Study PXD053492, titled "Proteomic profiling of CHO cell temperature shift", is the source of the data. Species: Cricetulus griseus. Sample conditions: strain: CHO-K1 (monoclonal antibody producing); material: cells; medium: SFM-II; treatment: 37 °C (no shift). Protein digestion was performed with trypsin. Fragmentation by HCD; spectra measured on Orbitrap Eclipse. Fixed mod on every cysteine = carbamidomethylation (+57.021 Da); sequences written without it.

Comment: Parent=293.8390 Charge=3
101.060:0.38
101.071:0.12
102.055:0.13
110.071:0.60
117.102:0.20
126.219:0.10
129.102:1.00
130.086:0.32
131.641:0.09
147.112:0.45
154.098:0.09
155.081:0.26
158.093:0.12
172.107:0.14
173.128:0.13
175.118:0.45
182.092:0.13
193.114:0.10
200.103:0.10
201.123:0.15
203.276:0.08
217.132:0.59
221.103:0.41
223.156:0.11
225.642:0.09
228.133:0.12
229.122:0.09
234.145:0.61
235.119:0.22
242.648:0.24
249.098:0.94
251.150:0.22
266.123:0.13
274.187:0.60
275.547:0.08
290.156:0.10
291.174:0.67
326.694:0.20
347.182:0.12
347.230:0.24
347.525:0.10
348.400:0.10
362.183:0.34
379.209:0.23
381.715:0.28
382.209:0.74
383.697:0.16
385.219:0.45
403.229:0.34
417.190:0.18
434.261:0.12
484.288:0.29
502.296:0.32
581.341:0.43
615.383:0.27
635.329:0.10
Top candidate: VQAPHLSK
Confidence in the match: 99%
Monoisotopic mass: 878.4974 Da; Precursor mass error: -2.5 ppm; Bond coverage: 6 of 7; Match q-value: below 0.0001; Protein match: Rho GTPase-activating protein 18 (LOC103158731, A0A8C2LG22); Residues: 584-591; Order not shown by the fragments: V1-Q2
Assigned peaks: y1-H2O at 129.102, y7-NH3^2+ at 382.209, y5^2+ at 291.174, y2 at 234.145, H immonium at 110.071, y1 at 147.112, y5 at 581.341, y1-NH3 at 130.086, y4 at 484.288, y7-H2O^2+ at 381.715, y3 at 347.230, y4^2+ at 242.648, y6^2+ at 326.694, b2 at 228.133, Q immonium at 101.071
Likely interfering peptide: QHLVEVR (3+), giving y1 at 175.118, b2 at 266.123, y2 at 274.187, b3 at 379.209, y3 at 403.229, y4 at 502.296, y5 at 615.383